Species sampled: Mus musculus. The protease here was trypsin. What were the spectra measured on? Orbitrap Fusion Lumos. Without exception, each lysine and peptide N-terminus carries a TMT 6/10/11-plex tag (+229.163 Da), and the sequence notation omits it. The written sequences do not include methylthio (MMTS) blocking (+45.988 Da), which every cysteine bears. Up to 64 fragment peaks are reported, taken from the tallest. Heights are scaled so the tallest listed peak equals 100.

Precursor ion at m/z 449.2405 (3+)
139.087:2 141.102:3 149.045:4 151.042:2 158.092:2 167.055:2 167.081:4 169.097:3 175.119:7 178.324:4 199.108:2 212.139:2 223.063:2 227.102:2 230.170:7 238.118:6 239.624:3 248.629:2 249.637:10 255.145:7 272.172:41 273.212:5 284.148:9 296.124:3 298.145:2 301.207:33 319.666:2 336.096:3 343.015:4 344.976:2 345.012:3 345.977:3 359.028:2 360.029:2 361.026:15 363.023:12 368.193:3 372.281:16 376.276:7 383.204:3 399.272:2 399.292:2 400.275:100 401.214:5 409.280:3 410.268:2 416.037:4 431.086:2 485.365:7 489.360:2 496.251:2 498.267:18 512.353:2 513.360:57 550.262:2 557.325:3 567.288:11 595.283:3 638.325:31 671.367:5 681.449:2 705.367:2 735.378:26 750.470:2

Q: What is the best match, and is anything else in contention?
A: {"AVLPAS(+79.97)PEPR": "99%"}

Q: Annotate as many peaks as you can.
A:
y1: 175.119
y2: 272.172
y3: 401.214
y4: 498.267
y4^2: 249.637
b1: 301.207
b2: 400.275
b3: 513.360
b5: 681.449
y1-NH3: 158.092
y2-NH3: 255.145
y3-H2O: 383.204
y5-H3PO4: 567.288
y5-H3PO4^2: 284.148
y6-H3PO4: 638.325
y6-H3PO4^2: 319.666
y7-H3PO4: 735.378
y7-H3PO4^2: 368.193
b6-H3PO4: 750.470
a1: 273.212
a2: 372.281
a3: 485.365
int PA-CO: 141.102
int PA: 169.097
int PE-CO: 199.108
int PE: 227.102
int PAS(+79.97): 336.096
tag ion: 230.170

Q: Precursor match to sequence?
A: Calc. m/z 449.2408, error -0.7 ppm.

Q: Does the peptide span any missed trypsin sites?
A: It has none.